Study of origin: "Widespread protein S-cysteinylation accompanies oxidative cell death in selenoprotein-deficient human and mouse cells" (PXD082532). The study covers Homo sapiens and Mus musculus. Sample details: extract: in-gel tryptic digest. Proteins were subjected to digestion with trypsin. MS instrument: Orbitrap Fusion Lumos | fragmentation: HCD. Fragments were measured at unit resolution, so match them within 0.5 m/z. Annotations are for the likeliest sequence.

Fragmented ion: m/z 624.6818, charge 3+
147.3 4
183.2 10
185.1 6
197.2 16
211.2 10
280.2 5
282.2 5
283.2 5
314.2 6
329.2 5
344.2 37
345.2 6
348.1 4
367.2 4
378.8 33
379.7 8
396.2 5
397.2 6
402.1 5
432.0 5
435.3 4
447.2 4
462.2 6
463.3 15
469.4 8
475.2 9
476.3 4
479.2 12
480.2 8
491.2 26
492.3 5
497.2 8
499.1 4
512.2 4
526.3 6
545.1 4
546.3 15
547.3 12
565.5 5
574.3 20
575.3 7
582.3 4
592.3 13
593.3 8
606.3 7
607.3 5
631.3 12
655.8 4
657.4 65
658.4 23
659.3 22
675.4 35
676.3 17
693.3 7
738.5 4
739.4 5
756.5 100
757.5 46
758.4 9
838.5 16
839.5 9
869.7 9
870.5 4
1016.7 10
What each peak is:
147.3 → y1
475.2 → y4
546.3 → y5
756.5 → y7
378.8 → y7 2+
869.7 → y8
435.3 → y8 2+
1016.7 → y9
197.2 → b2
344.2 → b3
491.2 → b4
592.3 → b5
693.3 → b6
738.5 → y7-H2O
739.4 → y7-NH3
574.3 → b5-H2O
675.4 → b6-H2O
463.3 → a4
838.5 → y14 2+ or b7-H2O
476.3 → y4 isotope
492.3 → b4 isotope
575.3 → b5-H2O isotope
676.3 → b6-H2O isotope
757.5 → y7 isotope
870.5 → y8 isotope
Sequence: (+26)-LGFFTTYFLPLANTLK, probability 0.90
Modified residues: an acetaldehyde adduct on the N-terminus
Calculated mass: 1871.0233 Da
Precursor mass error: +0.1 ppm
Explained intensity: 57%
Bonds covered: 11 of 15
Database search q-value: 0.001
Taxon: Homo sapiens